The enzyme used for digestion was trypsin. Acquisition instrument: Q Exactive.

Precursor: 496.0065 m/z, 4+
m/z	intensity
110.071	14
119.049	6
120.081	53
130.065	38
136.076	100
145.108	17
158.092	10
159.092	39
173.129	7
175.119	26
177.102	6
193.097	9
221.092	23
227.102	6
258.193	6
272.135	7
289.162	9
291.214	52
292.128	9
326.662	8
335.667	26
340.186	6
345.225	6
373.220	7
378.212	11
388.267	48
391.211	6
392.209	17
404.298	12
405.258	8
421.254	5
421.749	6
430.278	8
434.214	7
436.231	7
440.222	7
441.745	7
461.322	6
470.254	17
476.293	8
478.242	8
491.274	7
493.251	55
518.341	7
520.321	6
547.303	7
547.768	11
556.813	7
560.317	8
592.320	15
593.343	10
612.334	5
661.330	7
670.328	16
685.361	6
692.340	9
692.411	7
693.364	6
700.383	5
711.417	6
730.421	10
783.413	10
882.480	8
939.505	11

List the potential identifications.
1. [iTRAQ4plex]-TAHSELVGYWTVGFGGR - 99%

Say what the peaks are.
175.119	y1
289.162	y3
436.231	y4
493.251	y5
592.320	y6
693.364	y7
670.328	b5
335.667	b5 2+
783.413	b6
392.209	b6 2+
882.480	b7
441.745	b7 2+
939.505	b8
470.254	b8 2+
158.092	y1-NH3
272.135	y3-NH3
326.662	b5-H2O 2+
193.097	GY-CO internal
221.092	GY internal
110.071	imm H
120.081	imm F
136.076	imm Y
159.092	imm W
145.108	cleaved tag